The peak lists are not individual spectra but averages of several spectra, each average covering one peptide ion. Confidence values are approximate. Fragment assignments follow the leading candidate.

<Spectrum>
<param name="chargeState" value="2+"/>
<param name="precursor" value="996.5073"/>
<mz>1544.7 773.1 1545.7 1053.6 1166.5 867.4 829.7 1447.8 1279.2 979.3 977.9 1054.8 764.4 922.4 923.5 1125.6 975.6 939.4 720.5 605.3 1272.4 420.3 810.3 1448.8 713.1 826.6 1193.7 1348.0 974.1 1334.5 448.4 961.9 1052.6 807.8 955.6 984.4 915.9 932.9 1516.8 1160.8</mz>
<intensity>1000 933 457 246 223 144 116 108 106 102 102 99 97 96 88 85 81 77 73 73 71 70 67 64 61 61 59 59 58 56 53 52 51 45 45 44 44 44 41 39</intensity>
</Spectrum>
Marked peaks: 605.3 [y5]; 720.5 [y6 +D]; 867.4 [y7 +F]; 1053.6 [y9 +SV]; 1166.5 [y10 +I]; 1447.8 [y13 +PAI]; 1544.7 [y14 +P]; 773.1 [y14++]; 829.7 [y15++ +L]; 448.4 [b4]; 713.1 [b7 +PPA]; 826.6 [b8 +I]; 939.4 [b9 +I]; 1125.6 [b11 +SV]; 1516.8 [b14 +FDE]; 922.4 [b9-NH3]; 420.3 [a4]; 1448.8 [y13 isotope]; 1545.7 [y14 isotope]
Leading candidate: GYNLPPAIISVFDENNTK
Conf.: confident
Modifications: none
Elemental formula: C90H138N22O29
Monoisotopic mass: 1991.0000 Da
Matched intensity: 74%
Protein match: GPI transamidase component PIG-T homolog (gpi16, O94380)
Protein positions: 453-470
Order taken from the database: G1-N3, P6-A7, S10-V11, N15-K18

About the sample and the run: The sample comes from Schizosaccharomyces pombe. Tandem mass spectra were obtained by CID. Low-resolution MS/MS; allow 0.5 m/z on fragment masses.